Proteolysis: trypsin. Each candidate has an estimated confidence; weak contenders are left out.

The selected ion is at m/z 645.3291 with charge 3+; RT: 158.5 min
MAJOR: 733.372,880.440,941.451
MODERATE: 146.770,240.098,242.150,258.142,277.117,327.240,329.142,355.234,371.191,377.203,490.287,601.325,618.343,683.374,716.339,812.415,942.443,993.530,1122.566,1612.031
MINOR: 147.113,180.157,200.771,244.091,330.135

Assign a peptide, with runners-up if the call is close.
AGLIEQAEELFDQITEK
Est. probability: 0.99

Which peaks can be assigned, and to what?
y1	147.11
y3	377.20
y4	490.29
y5	618.34
y6	733.37
y7	880.44
y8	993.53
y9	1122.57
b3	242.15
b4	355.23
b7	683.37
b8	812.42
b9	941.45
y2-H2O	258.14
y5-NH3	601.33
y6-NH3	716.34
a4	327.24
int DQ	244.09
int IEQ	371.19

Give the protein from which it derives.
Pentatricopeptide repeat-containing protein At5g19020, mitochondrial (PCMP-E42, P0C8Q8), residues 252 to 268; it is shared, with other genes numbering 2.

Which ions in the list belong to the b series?
b3, b4, b7, b8 and b9.